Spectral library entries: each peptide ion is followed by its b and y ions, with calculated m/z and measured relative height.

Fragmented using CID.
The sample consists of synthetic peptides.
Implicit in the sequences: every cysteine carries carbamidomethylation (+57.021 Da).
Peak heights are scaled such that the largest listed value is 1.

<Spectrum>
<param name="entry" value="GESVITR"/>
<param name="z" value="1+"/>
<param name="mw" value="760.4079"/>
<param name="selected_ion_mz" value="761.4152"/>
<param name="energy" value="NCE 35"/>
<mz_array>575.351 373.172 486.256 488.319 274.103 389.251 587.304 276.167</mz_array>
<intensity_array>1.000 0.040 0.030 0.030 0.020 0.020 0.020 0.010</intensity_array>
<annotation>"y5+" "b4+" "b5+" "y4+" "b3+" "y3+" "b6+" "y2+"</annotation>
</Spectrum>

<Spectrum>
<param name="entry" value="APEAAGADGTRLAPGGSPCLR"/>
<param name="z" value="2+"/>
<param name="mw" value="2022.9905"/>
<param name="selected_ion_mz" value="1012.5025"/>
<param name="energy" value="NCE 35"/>
<mz_array>671.356 863.936 843.414 928.458 1341.706 914.451 1181.591 683.299 1027.535 997.470 545.286 632.318 1110.554 728.870 1479.719 499.239 828.418 1849.886 298.140 369.177 497.235 568.273 689.340 746.361 764.388 792.899 976.984 1335.665 1392.687 440.214 1183.636</mz_array>
<intensity_array>1.000 0.480 0.350 0.240 0.230 0.130 0.120 0.110 0.110 0.090 0.060 0.060 0.050 0.040 0.040 0.030 0.030 0.030 0.020 0.020 0.020 0.020 0.020 0.020 0.020 0.020 0.020 0.020 0.020 0.010 0.010</intensity_array>
<annotation>"y13++" "y18++" "y8+" "y19++" "y13+" "y9+" "b13+" "b8+" "y10+" "b11+" "y4+" "y5+" "b12+" "y14++" "b17+" "b11++" "y17++" "b20+" "b3+" "b4+" "b6+" "b7+" "y6+" "y7+" "y15++" "y16++" "y20++" "b15+" "b16+" "b5+" "y11+"</annotation>
</Spectrum>

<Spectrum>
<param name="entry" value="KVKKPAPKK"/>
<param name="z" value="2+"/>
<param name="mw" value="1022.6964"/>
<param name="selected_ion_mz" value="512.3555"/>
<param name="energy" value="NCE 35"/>
<mz_array>439.303 448.308 796.540 895.609 540.350 668.445 877.598 484.361 398.774 652.450 228.171 372.261 749.503 356.266 443.298 222.152 375.255 275.208 147.113</mz_array>
<intensity_array>1.000 0.510 0.340 0.270 0.250 0.250 0.190 0.160 0.140 0.100 0.090 0.090 0.080 0.060 0.040 0.030 0.030 0.020 0.010</intensity_array>
<annotation>"b8++" "y8++" "y7+" "y8+" "y5+" "y6+" "b8+" "b4+" "y7++" "b6+" "b2+" "y3+" "b7+" "b3+" "y4+" "y4++" "b7++" "y2+" "y1+"</annotation>
</Spectrum>

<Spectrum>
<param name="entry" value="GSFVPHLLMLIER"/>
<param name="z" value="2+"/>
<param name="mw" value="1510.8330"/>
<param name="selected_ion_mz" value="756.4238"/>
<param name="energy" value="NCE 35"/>
<mz_array>1121.650 561.329 738.393 661.370 774.454 887.538 292.129 391.198 512.802 727.913 610.863 684.397 1024.597 530.330 851.477 417.246 625.309 982.518 1337.729 669.368 1095.602 1208.686 304.162 444.273 488.250 1220.718</mz_array>
<intensity_array>1.000 0.430 0.230 0.120 0.120 0.120 0.080 0.080 0.080 0.070 0.060 0.060 0.060 0.040 0.040 0.030 0.030 0.030 0.030 0.020 0.020 0.020 0.010 0.010 0.010 0.010</intensity_array>
<annotation>"y9+" "y9++" "b7+" "y5+" "y6+" "y7+" "b3+" "b4+" "y8++" "y12++" "y10++" "y11++" "y8+" "y4+" "b8+" "y3+" "b6+" "b9+" "b12+" "b12++" "b10+" "b11+" "y2+" "y7++" "b5+" "y10+"</annotation>
</Spectrum>

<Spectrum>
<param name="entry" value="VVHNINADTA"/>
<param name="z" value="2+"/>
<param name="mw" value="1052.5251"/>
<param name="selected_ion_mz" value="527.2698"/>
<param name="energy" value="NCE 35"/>
<mz_array>482.746 863.437 748.410 677.373 563.330 191.103 432.222 491.210 306.130 336.203 964.485</mz_array>
<intensity_array>1.000 0.198 0.116 0.070 0.058 0.047 0.047 0.047 0.023 0.012 0.012</intensity_array>
<annotation>"b9++" "b8+" "b7+" "b6+" "b5+" "y2+" "b8++" "y5+" "y3+" "b3+" "b9+"</annotation>
</Spectrum>

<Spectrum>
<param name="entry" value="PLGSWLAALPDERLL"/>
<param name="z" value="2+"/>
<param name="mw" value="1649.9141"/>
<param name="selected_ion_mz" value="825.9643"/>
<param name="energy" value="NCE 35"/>
<mz_array>742.409 997.568 855.493 909.519 926.531 530.330 796.435 760.417 1110.652 654.361 725.398 1121.599 703.875 1440.785 541.277 1296.731 355.198 401.287 645.357 1250.642 1383.763 268.166</mz_array>
<intensity_array>1.000 0.420 0.390 0.390 0.370 0.280 0.210 0.200 0.180 0.150 0.130 0.090 0.080 0.060 0.050 0.050 0.030 0.030 0.030 0.020 0.020 0.010</intensity_array>
<annotation>"y6+" "y9+" "y7+" "b9+" "y8+" "y4+" "b8+" "b14++" "y10+" "b6+" "b7+" "b11+" "b13++" "y13+" "b5+" "y11+" "b4+" "y3+" "y5+" "b12+" "y12+" "b3+"</annotation>
</Spectrum>